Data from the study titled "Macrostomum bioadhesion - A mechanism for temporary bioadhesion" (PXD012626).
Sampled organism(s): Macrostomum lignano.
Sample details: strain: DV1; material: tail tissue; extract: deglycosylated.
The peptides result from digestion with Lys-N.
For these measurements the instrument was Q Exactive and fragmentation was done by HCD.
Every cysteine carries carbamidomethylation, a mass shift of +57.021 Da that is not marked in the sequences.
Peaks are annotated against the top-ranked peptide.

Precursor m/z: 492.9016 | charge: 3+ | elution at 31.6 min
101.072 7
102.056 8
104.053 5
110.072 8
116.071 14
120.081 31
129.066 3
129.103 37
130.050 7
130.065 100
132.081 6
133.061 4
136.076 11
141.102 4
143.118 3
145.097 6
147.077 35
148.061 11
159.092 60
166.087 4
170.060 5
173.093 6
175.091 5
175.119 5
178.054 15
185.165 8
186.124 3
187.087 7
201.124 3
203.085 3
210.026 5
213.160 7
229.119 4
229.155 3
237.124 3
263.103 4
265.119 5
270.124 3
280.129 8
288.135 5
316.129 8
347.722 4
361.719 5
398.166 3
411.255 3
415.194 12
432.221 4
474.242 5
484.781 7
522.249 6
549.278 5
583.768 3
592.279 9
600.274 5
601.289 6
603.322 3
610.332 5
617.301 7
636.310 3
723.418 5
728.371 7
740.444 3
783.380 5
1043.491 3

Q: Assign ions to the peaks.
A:
101.072 → imm. Q
102.056 → imm. E
129.066 → y2-H2O
147.077 → y2
159.092 → imm. W
186.124 → b2
398.166 → b4-NH3
415.194 → b4
522.249 → b9^2
600.274 → b6
728.371 → b7
1043.491 → b9

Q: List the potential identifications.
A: KGNDQGKWEWTAG
ID confidence: secure

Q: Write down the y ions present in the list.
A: y2.